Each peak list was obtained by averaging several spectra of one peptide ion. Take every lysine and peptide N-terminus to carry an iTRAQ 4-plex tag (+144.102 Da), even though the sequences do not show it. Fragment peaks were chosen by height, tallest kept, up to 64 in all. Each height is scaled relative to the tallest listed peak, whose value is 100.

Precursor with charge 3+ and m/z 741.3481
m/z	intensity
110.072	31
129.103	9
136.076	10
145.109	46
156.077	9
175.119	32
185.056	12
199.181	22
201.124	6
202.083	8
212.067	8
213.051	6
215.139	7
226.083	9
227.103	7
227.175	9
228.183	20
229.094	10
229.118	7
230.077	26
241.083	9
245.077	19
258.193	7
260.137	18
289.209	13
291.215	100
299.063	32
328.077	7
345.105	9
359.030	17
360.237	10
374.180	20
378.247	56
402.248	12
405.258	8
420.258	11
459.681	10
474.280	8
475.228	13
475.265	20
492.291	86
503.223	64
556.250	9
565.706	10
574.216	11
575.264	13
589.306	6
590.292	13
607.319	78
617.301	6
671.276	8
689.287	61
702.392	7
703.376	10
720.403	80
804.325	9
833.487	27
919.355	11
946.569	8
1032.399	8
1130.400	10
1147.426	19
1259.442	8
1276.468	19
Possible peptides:
  DNEADNDNDELIIDNSK [high]
PTMs: only the fixed ones
Identified fragments:
| m/z | ion |
|---|---|
| 291.215 | y1 |
| 492.291 | y3 |
| 720.403 | y5 |
| 607.319 | y4 |
| 503.223 | b3 |
| 689.287 | b5 |
| 378.247 | y2 |
| 145.109 | cleaved tag |
| 833.487 | y6 |
| 230.077 | internal DN |
| 199.181 | internal LI-CO |
| 374.180 | b2 |
| 475.265 | y3-NH3 |
| 1276.468 | b10 |
| 1147.426 | b9 |
| 245.077 | internal DE |
| 260.137 | b1 |
| 590.292 | y4-NH3 |
| 475.228 | a3 |
| 703.376 | y5-NH3 |
| 1130.400 | b9-NH3 |
| 360.237 | y2-H2O |
| 227.175 | internal LI |
| 556.250 | b4-H2O |
| 345.105 | internal DND |
| 1259.442 | b10-NH3 |
| 946.569 | y7 |
| 1032.399 | b8 |
| 474.280 | y3-H2O |
| 671.276 | b5-H2O |
| 202.083 | internal NS |
| 702.392 | y5-H2O |
| 229.118 | internal ID |
| 589.306 | y4-H2O |
| 201.124 | internal ID-CO |

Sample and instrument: The sample comes from Plasmodium falciparum. Method used for fragmentation: HCD.